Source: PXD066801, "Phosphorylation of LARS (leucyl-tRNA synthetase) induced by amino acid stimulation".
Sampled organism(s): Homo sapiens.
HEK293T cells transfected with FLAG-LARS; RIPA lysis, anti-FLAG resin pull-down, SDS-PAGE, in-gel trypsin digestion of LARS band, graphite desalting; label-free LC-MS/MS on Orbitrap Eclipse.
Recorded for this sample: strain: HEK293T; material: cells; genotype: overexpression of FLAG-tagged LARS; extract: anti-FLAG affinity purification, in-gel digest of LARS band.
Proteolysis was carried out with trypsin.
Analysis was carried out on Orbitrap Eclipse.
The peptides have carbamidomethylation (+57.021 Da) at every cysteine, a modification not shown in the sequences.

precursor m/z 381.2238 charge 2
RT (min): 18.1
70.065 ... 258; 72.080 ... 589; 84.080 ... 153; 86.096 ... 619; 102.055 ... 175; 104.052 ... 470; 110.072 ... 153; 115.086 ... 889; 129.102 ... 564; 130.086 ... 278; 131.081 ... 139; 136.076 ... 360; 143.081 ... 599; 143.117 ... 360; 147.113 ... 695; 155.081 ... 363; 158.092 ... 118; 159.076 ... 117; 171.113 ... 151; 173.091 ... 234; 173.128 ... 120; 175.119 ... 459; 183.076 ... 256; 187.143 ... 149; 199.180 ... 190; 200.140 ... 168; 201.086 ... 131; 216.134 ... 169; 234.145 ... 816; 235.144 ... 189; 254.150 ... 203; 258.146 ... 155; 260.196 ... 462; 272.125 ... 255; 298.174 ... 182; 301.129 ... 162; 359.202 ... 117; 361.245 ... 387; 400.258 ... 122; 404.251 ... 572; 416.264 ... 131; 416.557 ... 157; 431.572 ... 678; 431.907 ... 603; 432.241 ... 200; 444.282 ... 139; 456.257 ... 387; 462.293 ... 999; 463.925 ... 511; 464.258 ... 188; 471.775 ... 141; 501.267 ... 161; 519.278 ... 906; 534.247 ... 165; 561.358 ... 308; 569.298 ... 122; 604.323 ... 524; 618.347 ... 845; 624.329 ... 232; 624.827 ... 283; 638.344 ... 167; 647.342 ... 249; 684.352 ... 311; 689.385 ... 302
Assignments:
m/z 462.29: y4
m/z 147.11: y1
m/z 86.10: immonium L/I
m/z 72.08: immonium V
m/z 129.10: y1-H2O
m/z 260.20: y2
m/z 361.25: y3
m/z 561.36: y5
m/z 130.09: y1-NH3
m/z 183.08: b2-H2O
m/z 173.09: a2
m/z 102.06: a1
m/z 84.08: immonium K-NH3
m/z 444.28: y4-H2O
m/z 201.09: b2
Peptide: EAVTTLK [99%]
PTMs: none
Calculated mass: 760.4331 Da
Cleavages seen: 5 of 6
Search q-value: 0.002
Protein match: Leucine-rich PPR motif-containing protein, mitochondrial (LRPPRC, P42704)
Location: 1122-1128
Organism: Homo sapiens
Order taken from the database: E1-A2